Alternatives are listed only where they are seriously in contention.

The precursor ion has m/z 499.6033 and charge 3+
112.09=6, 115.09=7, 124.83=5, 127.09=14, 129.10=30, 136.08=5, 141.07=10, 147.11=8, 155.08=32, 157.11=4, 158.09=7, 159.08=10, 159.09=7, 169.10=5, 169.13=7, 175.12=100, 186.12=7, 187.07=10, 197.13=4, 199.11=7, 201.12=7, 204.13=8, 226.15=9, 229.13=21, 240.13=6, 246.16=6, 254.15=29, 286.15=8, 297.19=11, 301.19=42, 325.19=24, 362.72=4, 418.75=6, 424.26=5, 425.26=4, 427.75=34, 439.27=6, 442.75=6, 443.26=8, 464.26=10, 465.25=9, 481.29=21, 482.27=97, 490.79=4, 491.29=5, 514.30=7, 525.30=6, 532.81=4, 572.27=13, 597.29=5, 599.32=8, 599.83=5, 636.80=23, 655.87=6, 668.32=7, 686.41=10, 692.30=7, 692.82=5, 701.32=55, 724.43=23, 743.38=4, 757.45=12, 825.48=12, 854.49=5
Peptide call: ADIDEKTPLNVPGK
Match probability: 0.99
Close rivals: n/a
Share of listed intensity explained: 19% | Bond coverage: 7 of 13 | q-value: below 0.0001 | Protein: Putative ferredoxin (Amuc_1922, B2UNL9) | Organism: Akkermansia muciniphila
Peak annotations: {"y1": 147.11, "y2": 204.13, "y3": 301.19, "y5": 514.30, "y7": 724.43, "y7^2": 362.72, "y8": 825.48, "y12^2": 655.87, "b2": 187.07, "y1-18": 129.10, "y2-18": 186.12, "y10-18^2": 532.81, "a2": 159.08}

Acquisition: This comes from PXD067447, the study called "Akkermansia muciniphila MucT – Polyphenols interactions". Derived from Akkermansia muciniphila ATCC BAA-835. The protease used was trypsin. Fragmentation by HCD; spectra measured on Orbitrap Exploris 480.